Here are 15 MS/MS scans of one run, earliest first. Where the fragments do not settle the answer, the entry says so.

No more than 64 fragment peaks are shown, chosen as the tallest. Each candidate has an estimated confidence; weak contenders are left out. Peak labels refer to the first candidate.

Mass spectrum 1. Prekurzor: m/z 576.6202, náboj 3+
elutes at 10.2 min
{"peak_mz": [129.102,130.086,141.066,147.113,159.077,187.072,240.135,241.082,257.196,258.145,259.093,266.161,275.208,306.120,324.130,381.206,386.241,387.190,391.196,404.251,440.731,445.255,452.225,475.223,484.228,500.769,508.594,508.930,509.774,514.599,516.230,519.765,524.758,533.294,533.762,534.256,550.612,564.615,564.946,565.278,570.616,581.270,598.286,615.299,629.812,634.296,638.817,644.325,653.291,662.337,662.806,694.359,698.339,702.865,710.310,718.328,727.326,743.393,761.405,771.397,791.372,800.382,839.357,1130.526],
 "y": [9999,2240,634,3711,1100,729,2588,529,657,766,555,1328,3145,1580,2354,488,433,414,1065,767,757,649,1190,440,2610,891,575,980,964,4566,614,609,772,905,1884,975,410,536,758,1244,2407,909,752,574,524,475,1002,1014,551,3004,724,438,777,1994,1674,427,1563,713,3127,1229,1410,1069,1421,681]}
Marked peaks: y1-H2O = 129.102 | y1-NH3 = 130.086 | y1 = 147.113 | y2-H2O = 258.145 | y6++ = 381.206 | y3-H2O = 387.190 | int. EKEE = 516.230 | y4 = 533.294 | precursor-H2O+++ = 570.616 | y5-H2O = 644.325 | y5 = 662.337 | y6-H2O = 743.393 | y6 = 761.405 | b13++ = 791.372
Peptide candidates:
1. LDDYFIAEVEKEEK (confidence 0.90)
Theoretical neutral mass: 1726.8301 Da
Precursor mass error: +5.0 ppm
Backbone bonds with an ion: 4 of 13
Protein match: YLP motif-containing protein 1 (Ylpm1, Q9R0I7)
Species: Mus musculus

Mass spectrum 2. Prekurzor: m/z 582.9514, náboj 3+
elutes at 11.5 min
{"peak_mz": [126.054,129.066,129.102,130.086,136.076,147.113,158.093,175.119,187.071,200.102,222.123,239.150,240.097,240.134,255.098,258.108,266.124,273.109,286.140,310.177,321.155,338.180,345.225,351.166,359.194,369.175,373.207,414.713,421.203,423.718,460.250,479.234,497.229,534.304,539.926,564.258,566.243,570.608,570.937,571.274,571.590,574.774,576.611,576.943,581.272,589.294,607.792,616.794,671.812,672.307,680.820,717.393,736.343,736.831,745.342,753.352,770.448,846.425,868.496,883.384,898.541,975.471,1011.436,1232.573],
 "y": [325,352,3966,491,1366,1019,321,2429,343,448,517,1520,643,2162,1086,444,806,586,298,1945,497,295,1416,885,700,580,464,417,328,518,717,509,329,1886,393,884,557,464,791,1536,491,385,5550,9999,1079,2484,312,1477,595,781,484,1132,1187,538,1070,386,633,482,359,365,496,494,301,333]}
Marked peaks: int. AG = 129.066 | y1-NH3 = 158.093 | y1 = 175.119 | int. GE = 187.071 | int. QA = 200.102 | b2-H2O = 239.150 | int. EQ-H2O = 240.097 | b2-NH3 = 240.134 | int. EQ = 258.108 | int. DAV = 286.140 | y3 = 345.225 | y6++ = 359.194 | b3-NH3 = 369.175 | y7-H2O++ = 414.713 | y7++ = 423.718 | y4 = 460.250 | y8-H2O++ = 479.234 | b4-NH3 = 497.229 | y14+++ = 539.926 | precursor-H2O+++ = 576.611 | precursor-NH3+++ = 576.943 | y10++ = 581.272 | y5 = 589.294 | y11-H2O++ = 607.792 | y11++ = 616.794 | y12-H2O++ = 671.812 | y12-NH3++ = 672.307 | y12++ = 680.820 | y6 = 717.393 | y13-H2O++ = 736.343 | b13++ = 736.831 | y13++ = 745.342 | b7-H2O = 753.352 | y7 = 846.425 | b8-NH3 = 883.384 | y8 = 975.471 | b9-H2O = 1011.436 | y11 = 1232.573
Peptide candidates:
1. QKEQAGEEEKEDAVR via the M+1 peak (confidence 0.99)
Theoretical neutral mass: 1744.8228 Da
Backbone bonds with an ion: 13 of 14
Protein match: Sodium channel protein type 2 subunit alpha (Scn2a, B1AWN6)
Species: Mus musculus

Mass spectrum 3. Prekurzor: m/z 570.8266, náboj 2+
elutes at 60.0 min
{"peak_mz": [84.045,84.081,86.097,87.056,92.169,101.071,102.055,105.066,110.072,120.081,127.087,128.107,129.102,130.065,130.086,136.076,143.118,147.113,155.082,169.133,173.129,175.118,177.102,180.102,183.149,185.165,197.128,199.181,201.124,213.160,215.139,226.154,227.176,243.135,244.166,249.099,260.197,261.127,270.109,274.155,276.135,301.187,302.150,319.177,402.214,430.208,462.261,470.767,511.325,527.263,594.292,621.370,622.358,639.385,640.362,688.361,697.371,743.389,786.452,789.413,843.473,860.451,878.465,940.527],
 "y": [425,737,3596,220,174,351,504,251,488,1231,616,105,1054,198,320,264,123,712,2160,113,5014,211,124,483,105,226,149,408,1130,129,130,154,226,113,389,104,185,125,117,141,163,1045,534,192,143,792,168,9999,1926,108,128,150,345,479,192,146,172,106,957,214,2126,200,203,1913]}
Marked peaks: immonium Q-NH3 = 84.045 | immonium K-NH3 = 84.081 | immonium L/I = 86.097 | immonium Q = 101.071 | immonium F = 120.081 | int. PG-CO = 127.087 | y1-H2O = 129.102 | y1-NH3 = 130.086 | y1 = 147.113 | int. PG = 155.082 | a2 = 173.129 | b2 = 201.124 | y2-H2O = 226.154 | y2 = 244.166 | int. FQ = 276.135 | y3 = 301.187 | int. PGF = 302.150 | int. PGFQ = 430.208 | y9++ = 470.767 | y5 = 511.325 | int. PGFQP = 527.263 | y6-NH3 = 622.358 | y6 = 639.385 | y7 = 786.452 | y8 = 843.473 | y9 = 940.527
Peptide candidates:
1. SLPGFQPIGPK (confidence 0.99)
Theoretical neutral mass: 1139.6339 Da
Precursor mass error: +4.2 ppm
Backbone bonds with an ion: 8 of 10
Protein match: Purkinje cell protein 2 (Pcp2, P12660)
Species: Mus musculus

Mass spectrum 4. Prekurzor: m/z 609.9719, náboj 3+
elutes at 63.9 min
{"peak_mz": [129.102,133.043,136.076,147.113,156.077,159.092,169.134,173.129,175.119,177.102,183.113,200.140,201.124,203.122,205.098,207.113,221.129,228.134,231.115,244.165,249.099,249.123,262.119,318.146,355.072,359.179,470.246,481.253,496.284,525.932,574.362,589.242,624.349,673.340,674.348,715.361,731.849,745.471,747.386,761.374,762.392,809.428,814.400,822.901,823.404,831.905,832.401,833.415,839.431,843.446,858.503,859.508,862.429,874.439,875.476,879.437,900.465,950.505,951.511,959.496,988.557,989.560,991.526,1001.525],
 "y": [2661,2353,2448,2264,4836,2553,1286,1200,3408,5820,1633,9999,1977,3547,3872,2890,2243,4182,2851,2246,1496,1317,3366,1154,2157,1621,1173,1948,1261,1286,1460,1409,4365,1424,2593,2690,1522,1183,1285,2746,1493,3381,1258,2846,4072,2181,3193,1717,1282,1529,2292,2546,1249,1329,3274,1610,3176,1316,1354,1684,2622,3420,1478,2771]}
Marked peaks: immonium Y = 136.076 | y1 = 175.119 | a2 = 207.113 | b3-H2O = 318.146 | y3 = 470.246 | y12++ = 673.340 | y15-H2O++ = 831.905 | y15-NH3++ = 832.401 | y6 = 843.446 | y7 = 900.465 | y8 = 1001.525
Peptide candidates:
1. FSTFSGSITGPLYTH(+57.02)R (confidence 0.40)

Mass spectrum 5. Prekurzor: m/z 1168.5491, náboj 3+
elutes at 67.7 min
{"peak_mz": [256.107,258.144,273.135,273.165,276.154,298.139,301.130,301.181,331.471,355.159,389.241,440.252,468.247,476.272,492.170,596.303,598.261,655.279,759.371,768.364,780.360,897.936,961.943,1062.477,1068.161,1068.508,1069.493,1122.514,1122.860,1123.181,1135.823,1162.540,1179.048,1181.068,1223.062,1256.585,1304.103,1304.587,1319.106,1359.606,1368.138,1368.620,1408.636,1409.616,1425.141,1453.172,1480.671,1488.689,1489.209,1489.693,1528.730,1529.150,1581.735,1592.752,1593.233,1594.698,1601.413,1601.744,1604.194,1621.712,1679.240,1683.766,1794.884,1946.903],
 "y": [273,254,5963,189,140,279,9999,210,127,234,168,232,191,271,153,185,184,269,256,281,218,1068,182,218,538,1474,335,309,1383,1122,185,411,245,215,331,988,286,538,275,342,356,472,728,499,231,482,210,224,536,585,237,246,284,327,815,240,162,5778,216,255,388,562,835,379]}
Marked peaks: y2-H2O = 258.144 | a2 = 273.135 | y2 = 276.154 | int. PEA = 298.139 | b2 = 301.130 | int. PEAG = 355.159 | y3 = 389.241 | int. PEAGI = 468.247 | y4 = 476.272 | b5 = 598.261 | b6 = 655.279 | b7 = 768.364 | y7 = 780.360 | y16++ = 897.936 | b18++ = 961.943 | precursor-H2O+++ = 1162.540 | y22++ = 1179.048 | b22++ = 1181.068 | y11 = 1256.585 | y24++ = 1304.103 | b24++ = 1319.106 | y25-H2O++ = 1359.606 | y25++ = 1368.620 | y26++ = 1425.141 | y28-NH3++ = 1480.671 | y28++ = 1489.209 | y14 = 1581.735 | y30-H2O++ = 1593.233 | b15 = 1594.698 | b31++ = 1679.240 | y31++ = 1683.766 | y16 = 1794.884
Peptide candidates:
1. HYPEAGIQ(+0.98)YSSTTTGDGRPLDIEFSGSC(+57.02)SLEK (confidence 0.55)
2. HYPEAGIQYSSTTTGDGRPLDIEFSGSC(+57.02)SLEK via the M+1 peak (confidence 0.15)

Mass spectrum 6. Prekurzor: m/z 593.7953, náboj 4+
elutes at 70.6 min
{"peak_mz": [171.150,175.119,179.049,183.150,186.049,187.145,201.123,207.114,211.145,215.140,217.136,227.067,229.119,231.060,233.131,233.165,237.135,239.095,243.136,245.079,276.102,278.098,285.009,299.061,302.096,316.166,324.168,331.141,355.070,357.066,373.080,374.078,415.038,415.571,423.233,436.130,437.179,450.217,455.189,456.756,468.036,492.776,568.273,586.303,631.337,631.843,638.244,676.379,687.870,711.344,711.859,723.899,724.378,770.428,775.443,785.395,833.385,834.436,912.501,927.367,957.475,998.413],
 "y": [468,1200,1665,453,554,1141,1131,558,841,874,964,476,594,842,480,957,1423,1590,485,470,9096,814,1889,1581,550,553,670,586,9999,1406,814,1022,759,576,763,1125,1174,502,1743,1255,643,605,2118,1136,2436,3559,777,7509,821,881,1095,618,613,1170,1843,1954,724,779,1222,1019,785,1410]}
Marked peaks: y1 = 175.119 | int. DDA = 302.096 | int. SVH = 324.168 | int. SVHV = 423.233 | b4-H2O = 437.179 | b4 = 455.189 | y8++ = 456.756 | b5 = 568.273 | y11++ = 631.337 | y11++ 13C = 631.843 | y6 = 676.379 | y12++ = 687.870 | y7 = 775.443 | y8 = 912.501 | b8 = 927.367 | b9 = 998.413
Peptide candidates:
1. HSTELEDDAIYSVHVPAGLYR (confidence 0.90)
Theoretical neutral mass: 2371.1444 Da
Precursor mass error: +3.2 ppm
Backbone bonds with an ion: 9 of 20
Protein match: ARF GTPase-activating protein GIT1 (Git1, Q68FF6)
Species: Mus musculus

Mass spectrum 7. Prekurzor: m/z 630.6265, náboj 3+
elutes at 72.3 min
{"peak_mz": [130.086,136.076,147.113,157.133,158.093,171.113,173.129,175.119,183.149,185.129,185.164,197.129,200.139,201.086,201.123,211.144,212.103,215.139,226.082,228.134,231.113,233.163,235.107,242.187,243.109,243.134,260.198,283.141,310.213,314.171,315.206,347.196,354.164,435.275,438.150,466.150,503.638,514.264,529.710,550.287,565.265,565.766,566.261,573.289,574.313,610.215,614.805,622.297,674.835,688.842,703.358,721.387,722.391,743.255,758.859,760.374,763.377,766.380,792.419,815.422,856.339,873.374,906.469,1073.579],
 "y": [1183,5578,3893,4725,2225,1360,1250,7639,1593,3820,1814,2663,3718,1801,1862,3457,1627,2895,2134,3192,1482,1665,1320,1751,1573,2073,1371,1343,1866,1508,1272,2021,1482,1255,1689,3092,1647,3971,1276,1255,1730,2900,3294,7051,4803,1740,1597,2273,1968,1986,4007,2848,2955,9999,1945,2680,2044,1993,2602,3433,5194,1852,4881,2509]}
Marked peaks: y1-NH3 = 130.086 | immonium Y = 136.076 | y1 = 147.113 | int. LAE = 314.171 | y3 = 347.196 | b4 = 466.150 | y5 = 574.313 | y6 = 721.387 | b6 = 743.255 | y7 = 792.419 | b7 = 856.339 | y8 = 906.469
Peptide candidates:
1. C(+57.02)N(-17.03)AHYNLQNAFNLAEK (confidence 0.65)
2. C(+57.02)NAHYN(-17.03)LQNAFNLAEK (confidence 0.10)

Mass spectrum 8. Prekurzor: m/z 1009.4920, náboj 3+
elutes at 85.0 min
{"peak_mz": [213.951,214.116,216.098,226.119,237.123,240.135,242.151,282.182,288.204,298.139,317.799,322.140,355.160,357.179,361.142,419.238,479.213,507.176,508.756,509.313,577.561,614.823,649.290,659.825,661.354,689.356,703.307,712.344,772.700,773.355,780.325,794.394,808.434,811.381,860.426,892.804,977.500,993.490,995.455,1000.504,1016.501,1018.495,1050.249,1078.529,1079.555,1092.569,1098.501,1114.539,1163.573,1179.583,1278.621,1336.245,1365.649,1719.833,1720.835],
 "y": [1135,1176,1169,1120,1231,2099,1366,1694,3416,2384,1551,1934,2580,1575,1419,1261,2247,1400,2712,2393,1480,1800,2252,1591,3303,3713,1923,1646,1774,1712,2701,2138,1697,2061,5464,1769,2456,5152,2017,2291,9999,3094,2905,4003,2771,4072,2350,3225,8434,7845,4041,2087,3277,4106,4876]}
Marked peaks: int. AAA = 214.116 | int. PAA = 240.135 | int. LAG = 242.151 | int. PAL = 282.182 | b3-H2O = 298.139 | int. PAAD = 355.160 | b4 = 479.213 | b6-H2O = 649.290 | y7 = 661.354 | b7-H2O = 780.325 | y18++ = 860.426 | y10 = 977.500 | y11 = 1078.529 | y12 = 1179.583 | y18 = 1719.833 | y18 13C = 1720.835
Peptide candidates:
1. DSLYTSMPALAGVPAADSVTTSTQTEAAAAK via the M+1 peak (confidence 0.60)

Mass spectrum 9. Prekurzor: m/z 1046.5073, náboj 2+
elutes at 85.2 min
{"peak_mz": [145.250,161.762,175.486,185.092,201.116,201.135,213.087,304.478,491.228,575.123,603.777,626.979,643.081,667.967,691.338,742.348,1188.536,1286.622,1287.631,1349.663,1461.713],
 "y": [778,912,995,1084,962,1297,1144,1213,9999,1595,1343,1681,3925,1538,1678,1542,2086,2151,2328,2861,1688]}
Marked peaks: a2 = 185.092 | b2 = 213.087 | y4 = 491.228 | y6 = 691.338 | b7 = 742.348 | y13 = 1349.663
Peptide candidates:
1. DPTPSMLGLC(+57.02)GSLASIPSC(+57.02)K via the M+1 peak (confidence 0.60)

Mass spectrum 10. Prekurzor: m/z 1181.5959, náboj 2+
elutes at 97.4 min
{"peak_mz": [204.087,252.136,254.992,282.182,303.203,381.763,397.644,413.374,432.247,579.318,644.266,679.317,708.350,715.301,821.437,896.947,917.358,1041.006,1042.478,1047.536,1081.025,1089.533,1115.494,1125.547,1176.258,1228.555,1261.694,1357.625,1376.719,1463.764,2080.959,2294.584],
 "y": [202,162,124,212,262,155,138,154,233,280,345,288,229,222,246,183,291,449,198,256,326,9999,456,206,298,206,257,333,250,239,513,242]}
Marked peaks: int. PPG = 252.136 | b3 = 282.182 | y3 = 303.203 | y4 = 432.247 | y5 = 579.318 | int. PPGNYD = 644.266 | y6 = 708.350 | y7 = 821.437 | y19++ = 1041.006 | y20-NH3++ = 1081.025 | y20++ = 1089.533 | y11 = 1261.694 | y12 = 1376.719 | y13 = 1463.764
Peptide candidates:
1. IAPPGNYDASDVVLELEFEGVK (confidence 0.90)
Theoretical neutral mass: 2361.1740 Da
Precursor mass error: +1.4 ppm
Backbone bonds with an ion: 10 of 21
Protein match: V-type proton ATPase catalytic subunit A (Atp6v1a, P50516)
Species: Mus musculus

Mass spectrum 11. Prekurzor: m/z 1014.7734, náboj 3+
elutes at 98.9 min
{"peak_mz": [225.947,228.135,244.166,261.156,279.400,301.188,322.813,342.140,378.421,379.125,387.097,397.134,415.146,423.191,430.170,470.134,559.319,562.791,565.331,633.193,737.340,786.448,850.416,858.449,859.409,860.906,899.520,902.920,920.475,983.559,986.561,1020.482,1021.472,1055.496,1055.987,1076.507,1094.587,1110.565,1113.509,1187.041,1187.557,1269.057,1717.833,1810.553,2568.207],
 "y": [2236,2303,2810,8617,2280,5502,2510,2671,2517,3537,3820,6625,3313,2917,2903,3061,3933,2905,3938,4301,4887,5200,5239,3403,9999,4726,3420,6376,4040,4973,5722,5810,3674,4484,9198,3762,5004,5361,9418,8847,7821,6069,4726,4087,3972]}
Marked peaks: y2 = 244.166 | y3 = 301.188 | b3-H2O = 387.097 | y6 = 737.340 | y7 = 850.416 | y17++ = 1020.482 | y18++ = 1055.987 | y9 = 1110.565 | y19++ = 1113.509 | y20++ = 1187.041
Peptide candidates:
1. EDC(+57.02)TYFDASFSPMN(+0.98)QHFLLFC(+57.02)EGPK via the M+1 peak (confidence 0.45)
2. EDC(+57.02)TYFDASFSPMNQHFLLFC(+57.02)EGPK via the M+2 peak (confidence 0.30)
3. EDC(+57.02)TYFDASFSPMNQ(+0.98)HFLLFC(+57.02)EGPK via the M+1 peak (confidence 0.10)
Protein match: Inactive dipeptidyl peptidase 10 (Dpp10, Q6NXK7)
Species: Mus musculus

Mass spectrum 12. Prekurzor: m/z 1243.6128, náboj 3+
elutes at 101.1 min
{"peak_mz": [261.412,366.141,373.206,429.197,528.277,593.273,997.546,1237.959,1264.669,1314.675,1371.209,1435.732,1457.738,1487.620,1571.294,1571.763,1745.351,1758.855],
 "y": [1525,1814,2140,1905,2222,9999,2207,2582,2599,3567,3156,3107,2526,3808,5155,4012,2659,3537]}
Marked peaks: y9++ = 528.277 | precursor-NH3+++ = 1237.959 | y23++ = 1314.675 | y24++ = 1371.209 | y28++ = 1571.294 | b16 = 1758.855
Peptide candidates:
1. LQSQMSGQQLVEQSN(+0.98)VVLSTLWESHVTQSQVEK (confidence 0.35)
2. LQSQMSGQQLVEQ(+0.98)SNVVLSTLWESHVTQSQVEK (confidence 0.15)

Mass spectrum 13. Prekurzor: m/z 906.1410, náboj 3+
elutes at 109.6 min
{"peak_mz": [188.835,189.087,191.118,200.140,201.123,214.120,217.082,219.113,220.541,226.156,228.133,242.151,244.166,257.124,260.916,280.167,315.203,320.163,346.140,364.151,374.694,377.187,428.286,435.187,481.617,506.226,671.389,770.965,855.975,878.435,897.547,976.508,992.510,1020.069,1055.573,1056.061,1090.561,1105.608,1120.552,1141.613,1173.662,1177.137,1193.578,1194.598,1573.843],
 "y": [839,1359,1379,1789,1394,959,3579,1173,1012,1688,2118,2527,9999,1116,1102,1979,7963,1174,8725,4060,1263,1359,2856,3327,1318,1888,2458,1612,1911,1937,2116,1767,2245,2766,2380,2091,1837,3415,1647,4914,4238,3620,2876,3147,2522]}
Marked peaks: a2 = 189.087 | int. FA-CO = 191.118 | int. VQ-CO = 200.140 | int. VN = 214.120 | b2 = 217.082 | int. FA = 219.113 | y2-H2O = 226.156 | int. VQ = 228.133 | int. QL = 242.151 | y2 = 244.166 | int. QQ = 257.124 | y3 = 315.203 | int. TFA = 320.163 | b3-H2O = 346.140 | b3 = 364.151 | y4 = 428.286 | b4 = 435.187 | b5 = 506.226 | y15++ = 855.975 | y19++ = 1055.573 | y21++ = 1141.613 | y10 = 1173.662 | y22++ = 1177.137 | y14 = 1573.843
Peptide candidates:
1. DTFAATASQLHSN(+0.98)VVNYVQQILAPK (confidence 0.85)
2. DTFAATASQLHSNVVNYVQ(+0.98)QILAPK (confidence 0.05)
Theoretical neutral mass: 2715.3868 Da
Precursor mass error: +5.3 ppm
Backbone bonds with an ion: 11 of 24
Protein match: Aminopeptidase B (Rnpep, Q8VCT3)
Species: Mus musculus

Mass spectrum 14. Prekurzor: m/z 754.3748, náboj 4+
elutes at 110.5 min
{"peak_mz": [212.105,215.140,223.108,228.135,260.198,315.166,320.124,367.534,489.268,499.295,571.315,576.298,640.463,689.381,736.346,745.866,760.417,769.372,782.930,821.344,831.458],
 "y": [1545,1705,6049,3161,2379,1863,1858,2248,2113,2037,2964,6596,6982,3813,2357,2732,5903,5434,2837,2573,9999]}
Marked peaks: a2 = 223.108 | int. NL = 228.135 | y2 = 260.198 | int. SQV = 315.166 | b3-H2O = 320.124 | y4 = 489.268 | y5 = 576.298 | y6 = 689.381 | y7 = 760.417 | y8 = 831.458
Peptide candidates:
1. SYSSSSGSLMPSLENLDLSQVAAISNDLK via the M+1 peak (confidence 0.45)
2. SYSSSSGSLMPSLEN(+0.98)LDLSQVAAISNDLK (confidence 0.10)

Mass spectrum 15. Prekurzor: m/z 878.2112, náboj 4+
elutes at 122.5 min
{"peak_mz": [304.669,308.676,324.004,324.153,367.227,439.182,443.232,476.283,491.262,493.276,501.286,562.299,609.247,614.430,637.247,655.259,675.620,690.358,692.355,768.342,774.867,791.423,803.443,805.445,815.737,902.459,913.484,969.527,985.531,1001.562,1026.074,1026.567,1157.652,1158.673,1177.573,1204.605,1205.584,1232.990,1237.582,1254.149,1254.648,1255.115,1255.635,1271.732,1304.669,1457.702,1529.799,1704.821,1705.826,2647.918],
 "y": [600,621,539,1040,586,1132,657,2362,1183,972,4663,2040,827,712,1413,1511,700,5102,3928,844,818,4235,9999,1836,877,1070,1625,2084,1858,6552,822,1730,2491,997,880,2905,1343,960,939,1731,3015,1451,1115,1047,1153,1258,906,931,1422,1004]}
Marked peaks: int. PPE = 324.153 | int. PPED = 439.182 | y4 = 476.283 | b4 = 493.276 | y9++ = 501.286 | int. PPEDSE = 655.259 | y6 = 692.355 | y7 = 791.423 | b7 = 805.445 | y25+++ = 902.459 | y18++ = 969.527 | y9 = 1001.562 | y19++ = 1026.074 | y19++ 13C = 1026.567 | y11 = 1157.652 | y24++ = 1304.669
Peptide candidates:
1. LIQ(+0.98)HAQIPPEDSEIITNMAHLGVPIVTDSTLR (confidence 0.55)
2. LIQHAQIPPEDSEIITNMAHLGVPIVTDSTLR via the M+1 peak (confidence 0.25)

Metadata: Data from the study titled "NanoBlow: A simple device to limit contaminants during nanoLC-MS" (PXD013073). Species sampled: Mus musculus. Experimental condition: material: brain tryptic digest; dose: 100 ng peptide injected. The sample was digested using trypsin. MS2 spectra: HCD, acquired on Q Exactive.